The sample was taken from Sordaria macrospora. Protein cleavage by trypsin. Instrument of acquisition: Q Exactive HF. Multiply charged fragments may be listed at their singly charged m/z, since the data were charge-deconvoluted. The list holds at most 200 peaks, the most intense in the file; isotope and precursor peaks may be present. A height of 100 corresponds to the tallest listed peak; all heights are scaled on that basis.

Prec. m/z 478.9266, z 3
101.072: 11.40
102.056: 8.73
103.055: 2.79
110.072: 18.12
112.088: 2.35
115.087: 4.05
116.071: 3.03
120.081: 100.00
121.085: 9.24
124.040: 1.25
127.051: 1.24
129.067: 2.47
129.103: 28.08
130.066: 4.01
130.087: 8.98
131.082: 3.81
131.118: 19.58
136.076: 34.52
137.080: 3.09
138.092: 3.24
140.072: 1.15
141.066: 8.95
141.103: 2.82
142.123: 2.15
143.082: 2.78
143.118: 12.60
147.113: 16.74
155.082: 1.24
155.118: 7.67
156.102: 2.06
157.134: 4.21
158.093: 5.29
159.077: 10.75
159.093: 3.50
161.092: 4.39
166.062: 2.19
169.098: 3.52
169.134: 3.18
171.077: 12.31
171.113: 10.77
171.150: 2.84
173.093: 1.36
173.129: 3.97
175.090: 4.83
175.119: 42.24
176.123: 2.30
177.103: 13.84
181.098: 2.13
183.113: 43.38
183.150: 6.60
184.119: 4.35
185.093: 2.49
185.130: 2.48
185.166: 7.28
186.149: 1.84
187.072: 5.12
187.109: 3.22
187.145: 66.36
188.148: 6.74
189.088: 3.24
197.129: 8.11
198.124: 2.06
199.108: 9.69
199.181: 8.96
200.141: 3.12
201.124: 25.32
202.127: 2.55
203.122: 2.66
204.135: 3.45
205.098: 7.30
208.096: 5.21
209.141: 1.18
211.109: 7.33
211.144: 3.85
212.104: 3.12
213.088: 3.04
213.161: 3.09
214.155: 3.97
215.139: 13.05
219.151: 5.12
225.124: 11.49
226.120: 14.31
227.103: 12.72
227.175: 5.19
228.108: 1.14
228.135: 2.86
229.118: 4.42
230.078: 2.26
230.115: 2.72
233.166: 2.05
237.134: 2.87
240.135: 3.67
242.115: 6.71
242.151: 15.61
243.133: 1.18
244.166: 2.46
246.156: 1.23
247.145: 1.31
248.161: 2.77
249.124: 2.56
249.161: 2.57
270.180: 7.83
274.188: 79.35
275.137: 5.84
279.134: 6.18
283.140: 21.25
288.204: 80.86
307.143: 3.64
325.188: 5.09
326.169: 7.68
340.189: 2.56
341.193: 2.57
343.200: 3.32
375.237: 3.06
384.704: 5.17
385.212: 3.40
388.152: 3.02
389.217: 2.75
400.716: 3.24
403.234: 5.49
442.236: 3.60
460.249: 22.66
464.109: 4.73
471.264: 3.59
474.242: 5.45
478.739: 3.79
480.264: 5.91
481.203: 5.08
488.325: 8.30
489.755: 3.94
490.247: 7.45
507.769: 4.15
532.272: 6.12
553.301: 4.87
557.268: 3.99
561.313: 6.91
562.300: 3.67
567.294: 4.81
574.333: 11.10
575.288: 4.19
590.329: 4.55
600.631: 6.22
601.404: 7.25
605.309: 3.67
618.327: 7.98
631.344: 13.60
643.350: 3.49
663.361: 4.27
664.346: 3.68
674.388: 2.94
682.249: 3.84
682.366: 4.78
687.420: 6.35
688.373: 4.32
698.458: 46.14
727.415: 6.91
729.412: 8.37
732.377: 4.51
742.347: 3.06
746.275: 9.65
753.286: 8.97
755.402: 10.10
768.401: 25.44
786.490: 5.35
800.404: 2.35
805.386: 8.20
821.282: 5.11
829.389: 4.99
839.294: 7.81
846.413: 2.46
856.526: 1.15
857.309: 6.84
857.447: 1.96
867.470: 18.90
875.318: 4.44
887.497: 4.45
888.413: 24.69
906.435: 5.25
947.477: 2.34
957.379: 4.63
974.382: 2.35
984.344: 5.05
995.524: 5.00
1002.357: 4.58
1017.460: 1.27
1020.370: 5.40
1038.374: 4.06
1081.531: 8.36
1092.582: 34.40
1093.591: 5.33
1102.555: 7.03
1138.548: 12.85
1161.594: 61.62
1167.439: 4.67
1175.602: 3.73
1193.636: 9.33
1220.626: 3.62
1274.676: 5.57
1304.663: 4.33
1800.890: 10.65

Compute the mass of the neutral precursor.
1433.758 Da; that is (m/z − 1.00728) times 3.

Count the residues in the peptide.
12 residues in total.

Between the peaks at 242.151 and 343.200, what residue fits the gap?
Between the peaks lies a gap of 101.049, matching threonine (T), for which the residue mass is 101.048.

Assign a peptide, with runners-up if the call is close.
LQTPQVHVEDLR
Match probability: 0.99

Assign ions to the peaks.
y1: 175.119
y2: 288.204
y3: 403.234
y4: 532.272
y5: 631.344
y6: 768.401
y6²⁺: 384.704
y7: 867.470
y8: 995.524
y9: 1092.582
y10: 1193.636
b2: 242.151
b3: 343.200
y1-NH3: 158.093
y8-NH3²⁺: 489.755
y11-NH3: 1304.663
b2-NH3: 225.124
b3-H2O: 325.188
b3-NH3: 326.169
b9-H2O²⁺: 507.769
a2: 214.155
internal HVED: 481.203
internal PQVHV: 561.313
immonium Q: 101.072
immonium E: 102.056
immonium H: 110.072
immonium R-NH3: 112.088
y1 13C: 176.123
y9 13C: 1093.591

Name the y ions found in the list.
y1, y2, y3, y4, y5, y6, y7, y8, y9 and y10.

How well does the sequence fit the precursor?
m/z calculated: 478.9282. Resulting error: -3.3 ppm.